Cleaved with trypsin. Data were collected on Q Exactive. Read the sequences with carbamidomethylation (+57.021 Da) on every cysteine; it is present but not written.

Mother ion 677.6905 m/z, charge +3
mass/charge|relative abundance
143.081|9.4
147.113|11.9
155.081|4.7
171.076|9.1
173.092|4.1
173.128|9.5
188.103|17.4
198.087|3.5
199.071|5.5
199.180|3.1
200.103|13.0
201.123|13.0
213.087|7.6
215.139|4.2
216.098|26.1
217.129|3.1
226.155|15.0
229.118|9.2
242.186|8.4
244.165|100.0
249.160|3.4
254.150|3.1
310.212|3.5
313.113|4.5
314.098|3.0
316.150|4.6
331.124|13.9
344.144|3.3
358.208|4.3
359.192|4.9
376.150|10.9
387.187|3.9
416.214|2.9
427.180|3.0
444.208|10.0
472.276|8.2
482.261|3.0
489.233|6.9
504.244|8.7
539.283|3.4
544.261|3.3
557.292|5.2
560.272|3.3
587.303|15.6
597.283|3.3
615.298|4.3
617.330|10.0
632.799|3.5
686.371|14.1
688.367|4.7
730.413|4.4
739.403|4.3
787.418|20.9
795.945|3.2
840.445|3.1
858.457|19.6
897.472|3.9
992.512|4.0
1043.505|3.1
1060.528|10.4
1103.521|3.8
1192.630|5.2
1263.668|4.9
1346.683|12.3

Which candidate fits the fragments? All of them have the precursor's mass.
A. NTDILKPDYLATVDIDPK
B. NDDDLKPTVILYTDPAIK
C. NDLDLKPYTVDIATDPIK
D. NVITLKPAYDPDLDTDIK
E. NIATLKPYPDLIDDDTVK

Candidate A, NTDILKPDYLATVDIDPK. In terms of matched b and y ions, the counts are 15 for A, 1 for B, 3 for C, 1 for D and 2 for E.

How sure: near certain
What each peak is:
244.165 y2+
216.098 b2+
787.418 y7+
858.457 y8+
188.103 a2+
587.303 y5+
226.155 y2-H2O+
686.371 y6+
331.124 b3+
201.123 internal-TV
1346.683 y12+
147.113 y1+
376.150 internal-PDY
1060.528 b9+
444.208 b4+
173.128 internal-TV-CO
229.118 internal-DI
504.244 internal-KPDY
242.186 internal-LK
472.276 y4+
213.087 internal-PD
489.233 internal-PDYL
199.071 b2-NH3+
557.292 b5+
359.192 y3+
155.081 internal-AT-H2O
316.150 internal-TVD
313.113 b3-H2O+
173.092 internal-AT
387.187 internal-ATVD
897.472 b8+
198.087 b2-H2O+
539.283 b5-H2O+
344.144 internal-DID
560.272 internal-PDYLA
1043.505 b9-NH3+
840.445 y8-H2O+
314.098 b3-NH3+
427.180 b4-NH3+
416.214 a4+